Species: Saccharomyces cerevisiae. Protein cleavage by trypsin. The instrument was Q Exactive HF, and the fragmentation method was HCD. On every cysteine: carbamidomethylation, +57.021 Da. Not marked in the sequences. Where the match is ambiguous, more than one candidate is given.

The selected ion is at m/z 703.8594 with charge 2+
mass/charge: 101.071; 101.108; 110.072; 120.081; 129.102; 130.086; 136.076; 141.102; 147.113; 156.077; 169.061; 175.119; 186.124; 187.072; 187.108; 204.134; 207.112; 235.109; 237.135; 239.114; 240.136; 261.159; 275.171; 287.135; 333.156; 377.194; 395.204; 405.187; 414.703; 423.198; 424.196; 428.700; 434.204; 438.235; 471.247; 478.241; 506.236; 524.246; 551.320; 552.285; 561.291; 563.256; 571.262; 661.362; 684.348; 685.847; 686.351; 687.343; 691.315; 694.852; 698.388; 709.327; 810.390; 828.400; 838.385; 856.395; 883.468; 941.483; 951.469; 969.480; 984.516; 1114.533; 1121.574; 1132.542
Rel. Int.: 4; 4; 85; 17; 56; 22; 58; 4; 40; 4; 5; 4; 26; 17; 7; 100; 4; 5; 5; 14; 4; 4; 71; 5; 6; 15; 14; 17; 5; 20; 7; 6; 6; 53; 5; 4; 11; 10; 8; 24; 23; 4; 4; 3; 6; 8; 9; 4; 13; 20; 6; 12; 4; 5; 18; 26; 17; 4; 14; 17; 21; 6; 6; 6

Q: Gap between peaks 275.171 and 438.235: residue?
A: The two peaks differ by 163.064; this matches tyrosine (Y), residue mass 163.063.

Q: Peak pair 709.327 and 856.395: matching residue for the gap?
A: The separation is 147.068, consistent with phenylalanine (F) at residue mass 147.068.

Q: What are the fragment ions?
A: 147.113 y(1) +K; 204.134 y(2) +G; 275.171 y(3) +A; 438.235 y(4) +Y; 551.320 y(5) +I; 698.388 y(6) +F; 883.468 y(8) +GQ; 984.516 y(9) +T; 1121.574 y(10) +H; 561.291 y(10)^2; 187.072 b(2) +EG; 423.198 b(4) +VH; 524.246 b(5) +T; 709.327 b(7) +GQ; 856.395 b(8) +F; 428.700 b(8)^2; 969.480 b(9) +I; 1132.542 b(10) +Y; 129.102 y(1)-18; 130.086 y(1)-17; 186.124 y(2)-18; 187.108 y(2)-17; 552.285 y(10)-18^2; 169.061 b(2)-18; 405.187 b(4)-18; 506.236 b(5)-18; 563.256 b(6)-18; 691.315 b(7)-18; 838.385 b(8)-18; 951.469 b(9)-18; 1114.533 b(10)-18; 395.204 a(4); 828.400 a(8); 941.483 a(9); 694.852 prec-18^2; 207.112 int. YA-28; 235.109 int. YA; 237.135 int. VH; 239.114 int. HT; 261.159 int. FI; 287.135 int. TGQ; 333.156 int. GQF; 424.196 int. HTGQ; 434.204 int. TGQF; 101.071 imm. Q; 101.108 imm. K; 110.072 imm. H; 120.081 imm. F; 136.076 imm. Y

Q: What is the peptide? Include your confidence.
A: EGVHTGQFIYAGK (firm)

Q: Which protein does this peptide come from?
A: Large ribosomal subunit protein uL2B (RPL2B, P0CX46), residues 80 to 92.

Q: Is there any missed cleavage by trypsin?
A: None were missed.